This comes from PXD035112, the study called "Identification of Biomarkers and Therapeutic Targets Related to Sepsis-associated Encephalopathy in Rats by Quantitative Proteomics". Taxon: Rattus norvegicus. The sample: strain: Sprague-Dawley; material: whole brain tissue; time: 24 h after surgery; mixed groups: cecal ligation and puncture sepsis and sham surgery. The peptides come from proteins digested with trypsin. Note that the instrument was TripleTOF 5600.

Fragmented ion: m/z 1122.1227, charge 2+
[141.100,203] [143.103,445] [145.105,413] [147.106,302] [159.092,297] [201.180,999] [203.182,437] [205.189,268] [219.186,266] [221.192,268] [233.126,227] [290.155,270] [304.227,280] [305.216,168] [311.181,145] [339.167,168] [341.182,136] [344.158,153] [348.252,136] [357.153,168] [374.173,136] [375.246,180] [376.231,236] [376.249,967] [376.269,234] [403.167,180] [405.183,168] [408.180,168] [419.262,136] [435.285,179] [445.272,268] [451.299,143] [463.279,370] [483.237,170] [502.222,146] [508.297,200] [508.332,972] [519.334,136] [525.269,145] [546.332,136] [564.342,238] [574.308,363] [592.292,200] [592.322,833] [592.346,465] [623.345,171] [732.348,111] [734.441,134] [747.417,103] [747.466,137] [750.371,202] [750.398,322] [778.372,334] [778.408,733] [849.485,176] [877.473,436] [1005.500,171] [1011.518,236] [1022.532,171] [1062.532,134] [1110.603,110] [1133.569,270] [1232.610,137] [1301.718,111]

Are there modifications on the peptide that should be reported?
Yes. Reportable: an iTRAQ 8-plex tag on the N-terminus and an iTRAQ 8-plex tag on K15.

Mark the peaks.
159.092 = immonium W | 348.252 = a1 | 376.249 = b1 | 435.285 = a2 | 445.272 = b2-H2O | 463.279 = b2 | 508.332 = y2 | 574.308 = b3-H2O | 592.322 = b3 | 778.408 = b4 | 849.485 = y5-H2O | 877.473 = b5 | 1110.603 = y8 | 1133.569 = b7

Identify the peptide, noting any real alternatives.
{"(itraq8)-ASEWVQQVSGLMDGK(itraq8)": "99%"}

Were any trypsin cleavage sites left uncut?
Zero missed sites.

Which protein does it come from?
Alanine--tRNA ligase, cytoplasmic (Aars1, P50475), residues 916 to 930.